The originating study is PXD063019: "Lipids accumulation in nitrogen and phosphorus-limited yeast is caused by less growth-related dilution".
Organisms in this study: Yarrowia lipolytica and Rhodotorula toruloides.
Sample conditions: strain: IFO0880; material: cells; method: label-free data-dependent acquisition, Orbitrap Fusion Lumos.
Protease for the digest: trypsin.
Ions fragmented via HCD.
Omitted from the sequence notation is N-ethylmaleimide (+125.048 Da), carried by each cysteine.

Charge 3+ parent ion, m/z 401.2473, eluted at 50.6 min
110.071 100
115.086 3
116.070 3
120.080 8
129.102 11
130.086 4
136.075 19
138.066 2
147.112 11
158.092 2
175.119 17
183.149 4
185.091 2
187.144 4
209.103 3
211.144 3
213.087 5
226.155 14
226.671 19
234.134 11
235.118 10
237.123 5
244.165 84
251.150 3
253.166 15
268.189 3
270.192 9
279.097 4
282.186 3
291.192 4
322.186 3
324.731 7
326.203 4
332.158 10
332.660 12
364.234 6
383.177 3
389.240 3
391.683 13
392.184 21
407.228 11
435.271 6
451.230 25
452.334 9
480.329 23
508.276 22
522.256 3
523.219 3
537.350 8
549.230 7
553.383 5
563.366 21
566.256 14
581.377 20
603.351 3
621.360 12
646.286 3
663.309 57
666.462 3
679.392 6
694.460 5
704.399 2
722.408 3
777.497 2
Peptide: LRPLTLTYPK 0.99
Mods: none | Calculated monoisotopic mass: 1200.7230 Da | Precursor error: -2.5 ppm | Bonds covered: 7 of 9 | Observed mass: 1200.720 Da | Stretches of unproven order: L1-R2, P3-L4
Interpreted peaks:
ion	m/z
y1-H2O	129.10
y1-NH3	130.09
imm Y	136.08
y1	147.11
b3-H2O++	175.12
y2-H2O	226.16
y2	244.17
b2-NH3	253.17
b2	270.19
b5-H2O++	282.19
b5++	291.19
y3	407.23
a4	452.33
b4	480.33
y4	508.28
a5	553.38
b5-H2O	563.37
b5	581.38
y5-H2O	603.35
y5	621.36
a6	666.46
b6	694.46
y6-H2O	704.40
y6	722.41
b7-H2O	777.50